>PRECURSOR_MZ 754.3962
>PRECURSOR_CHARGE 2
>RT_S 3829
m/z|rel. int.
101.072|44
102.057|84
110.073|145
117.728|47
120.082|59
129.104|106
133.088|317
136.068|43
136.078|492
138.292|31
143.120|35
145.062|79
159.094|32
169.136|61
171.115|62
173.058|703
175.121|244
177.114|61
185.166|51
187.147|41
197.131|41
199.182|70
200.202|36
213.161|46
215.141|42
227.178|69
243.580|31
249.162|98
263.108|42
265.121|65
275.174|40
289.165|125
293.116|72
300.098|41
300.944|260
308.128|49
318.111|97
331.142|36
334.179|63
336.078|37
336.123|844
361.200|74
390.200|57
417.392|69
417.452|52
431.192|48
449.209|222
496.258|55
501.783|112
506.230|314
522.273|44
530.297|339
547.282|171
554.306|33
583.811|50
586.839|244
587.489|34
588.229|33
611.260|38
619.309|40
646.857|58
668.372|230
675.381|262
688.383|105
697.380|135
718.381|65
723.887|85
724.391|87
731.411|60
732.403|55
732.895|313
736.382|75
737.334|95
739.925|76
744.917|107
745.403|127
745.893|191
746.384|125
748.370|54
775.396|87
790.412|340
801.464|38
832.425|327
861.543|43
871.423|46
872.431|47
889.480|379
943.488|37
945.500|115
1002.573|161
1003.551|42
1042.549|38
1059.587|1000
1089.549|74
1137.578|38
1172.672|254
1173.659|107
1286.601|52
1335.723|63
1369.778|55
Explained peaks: 1059.587 y8; 336.123 b2; 173.058 b1; 136.078 Imm-Y; 889.480 y6; 790.412 y5; 530.297 y8^2; 506.230 b4; 675.381 y4; 1172.672 y9; 586.839 y9^2; 175.121 y1; 668.372 y10^2; 449.209 b3; 547.282 y3; 1002.573 y7; 501.783 y7^2; 318.111 b2-18; 102.057 Imm-E; 145.062 a1; 361.200 y2; 718.381 b6; 334.179 YLG internal; 171.115 LG internal; 185.166 LV-28 internal; 308.128 a2; 213.161 LV internal; 143.120 LG-28 internal; 159.094 Imm-W
Candidate: (carb)-EYLGLVDKWWR
Posterior probability: 90%
PTMs: carbamylation on the N-terminus | Elemental formula: C72H102N18O18 | Calculated mass: 1506.7619 Da | Precursor mass error: +10.5 ppm | Matched intensity: 56% | Cleavages seen: 10 of 10 | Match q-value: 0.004

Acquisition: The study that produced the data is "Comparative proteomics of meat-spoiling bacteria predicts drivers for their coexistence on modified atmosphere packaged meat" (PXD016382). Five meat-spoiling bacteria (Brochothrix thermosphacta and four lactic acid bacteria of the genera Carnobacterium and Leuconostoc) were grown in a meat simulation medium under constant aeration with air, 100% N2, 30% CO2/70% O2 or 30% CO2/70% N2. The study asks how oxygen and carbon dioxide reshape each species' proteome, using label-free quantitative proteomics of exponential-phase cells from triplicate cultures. The sample: material: bacterial cells; medium: meat simulation medium; time: exponential growth phase. The digest was prepared with trypsin. The instrument was Q Exactive HF-X, and the fragmentation method was HCD.